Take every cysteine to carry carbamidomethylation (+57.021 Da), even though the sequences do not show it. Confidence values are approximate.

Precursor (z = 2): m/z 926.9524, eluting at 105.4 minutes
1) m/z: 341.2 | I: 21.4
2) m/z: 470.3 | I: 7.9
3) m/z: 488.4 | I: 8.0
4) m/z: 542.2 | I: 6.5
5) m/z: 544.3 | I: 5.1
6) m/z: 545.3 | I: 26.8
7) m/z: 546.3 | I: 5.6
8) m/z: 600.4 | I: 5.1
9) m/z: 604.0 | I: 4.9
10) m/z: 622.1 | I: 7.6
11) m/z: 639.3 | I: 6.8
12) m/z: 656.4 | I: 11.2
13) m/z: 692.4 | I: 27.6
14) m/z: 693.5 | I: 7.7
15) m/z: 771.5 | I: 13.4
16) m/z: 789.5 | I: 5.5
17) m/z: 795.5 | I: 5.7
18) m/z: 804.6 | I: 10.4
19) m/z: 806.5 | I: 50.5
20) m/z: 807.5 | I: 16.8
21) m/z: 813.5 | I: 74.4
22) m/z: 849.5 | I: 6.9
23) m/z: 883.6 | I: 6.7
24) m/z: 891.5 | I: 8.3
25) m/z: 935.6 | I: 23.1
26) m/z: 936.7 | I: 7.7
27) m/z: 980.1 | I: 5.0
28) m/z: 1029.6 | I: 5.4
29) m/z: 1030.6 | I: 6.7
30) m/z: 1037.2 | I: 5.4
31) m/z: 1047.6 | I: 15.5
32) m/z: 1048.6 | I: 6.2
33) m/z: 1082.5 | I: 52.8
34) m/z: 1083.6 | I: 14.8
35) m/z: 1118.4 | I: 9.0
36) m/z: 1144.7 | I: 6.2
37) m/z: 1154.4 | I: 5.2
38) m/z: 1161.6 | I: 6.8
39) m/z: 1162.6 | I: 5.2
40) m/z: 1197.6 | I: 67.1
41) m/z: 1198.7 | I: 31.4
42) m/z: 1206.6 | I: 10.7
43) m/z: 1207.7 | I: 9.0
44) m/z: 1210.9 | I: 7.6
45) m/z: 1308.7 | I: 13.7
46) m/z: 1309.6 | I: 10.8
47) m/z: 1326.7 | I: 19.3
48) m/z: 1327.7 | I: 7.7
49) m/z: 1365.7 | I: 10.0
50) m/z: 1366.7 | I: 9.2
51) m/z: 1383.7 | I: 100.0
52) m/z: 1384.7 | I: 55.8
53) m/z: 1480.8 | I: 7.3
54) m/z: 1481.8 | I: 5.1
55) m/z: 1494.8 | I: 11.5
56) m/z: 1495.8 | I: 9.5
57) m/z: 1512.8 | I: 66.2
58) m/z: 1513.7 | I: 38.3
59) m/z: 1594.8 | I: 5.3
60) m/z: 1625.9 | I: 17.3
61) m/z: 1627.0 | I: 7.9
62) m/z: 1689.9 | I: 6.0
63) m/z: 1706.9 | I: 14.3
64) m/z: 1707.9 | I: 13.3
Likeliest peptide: NLLEGEDFENFGDLLK
Confidence in the match: confident, 99%
Precursor error: +0.6 ppm
Explained intensity: 85%
Protein match: P97 cilium adhesin paralog (mhp271, Q601D1)
Position in protein: 727-742
Measured neutral mass: 1851.890 Da
Peak labels: b3 at 341.2 | y4 at 488.4 | y5 at 545.3 | y5 13C at 546.3 | b6-NH3 at 639.3 | b6 at 656.4 | y6 at 692.4 | y6 13C at 693.5 | b7 at 771.5 | y7-NH3 at 789.5 | y14-H2O²⁺ at 804.6 | y7 at 806.5 | y7 13C at 807.5 | y14²⁺ at 813.5 | y8 at 935.6 | y8 13C at 936.7 | b9-H2O at 1029.6 | b9-NH3 at 1030.6 | b9 at 1047.6 | b9 13C at 1048.6 | y9 at 1082.5 | y9 13C at 1083.6 | b10 at 1161.6 | b10 13C at 1162.6 | y10 at 1197.6 | y10 13C at 1198.7 | b11 at 1308.7 | y11 at 1326.7 | y11 13C at 1327.7 | b12 or y12-H2O at 1365.7 | y12 at 1383.7 | y12 13C at 1384.7 | b13 at 1480.8 | b13 13C at 1481.8 | y13-H2O at 1494.8 | y13 at 1512.8 | y13 13C at 1513.7 | y14 at 1625.9 | y14 13C at 1627.0 | b15-NH3 at 1689.9 | b15 at 1706.9 | b15 13C at 1707.9

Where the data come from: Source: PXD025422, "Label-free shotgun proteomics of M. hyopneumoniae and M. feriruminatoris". Species in the dataset: Mesomycoplasma hyopneumoniae 232 and Mycoplasma feriruminatoris. Sample conditions: strain: 232; material: cells; medium: Hayflick medium without glucose with 0.5% sodium pyruvate; time: 48 h growth. Digestion of the proteins employed trypsin. MS instrument: LTQ Orbitrap Velos | fragmentation: CID. MS2 resolution: low (0.5 m/z tolerance).